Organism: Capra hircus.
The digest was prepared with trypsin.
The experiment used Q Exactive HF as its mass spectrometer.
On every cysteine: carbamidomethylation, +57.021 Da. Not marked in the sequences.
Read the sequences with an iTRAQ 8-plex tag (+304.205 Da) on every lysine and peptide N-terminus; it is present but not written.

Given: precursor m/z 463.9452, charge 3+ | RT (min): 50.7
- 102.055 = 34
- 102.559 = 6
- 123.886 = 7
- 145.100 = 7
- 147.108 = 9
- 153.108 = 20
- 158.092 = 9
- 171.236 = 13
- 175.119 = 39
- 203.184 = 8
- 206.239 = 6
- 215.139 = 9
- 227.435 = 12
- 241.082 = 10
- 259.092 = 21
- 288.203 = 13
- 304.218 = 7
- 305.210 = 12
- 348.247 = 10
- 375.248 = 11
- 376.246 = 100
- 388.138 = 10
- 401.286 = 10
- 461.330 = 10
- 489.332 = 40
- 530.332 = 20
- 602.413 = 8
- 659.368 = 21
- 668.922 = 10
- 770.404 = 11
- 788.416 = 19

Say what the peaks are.
* 175.119 = y(1)
* 288.203 = y(2)
* 401.286 = y(3)
* 530.332 = y(4)
* 659.368 = y(5)
* 788.416 = y(6)
* 376.246 = b(1)
* 489.332 = b(2)
* 602.413 = b(3)
* 158.092 = y(1)-17
* 770.404 = y(6)-18
* 241.082 = int. EE-18
* 259.092 = int. EE
* 102.055 = E immonium
* 305.210 = intact tag

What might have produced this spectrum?
ALLEEELLR
Assignment confidence: 99%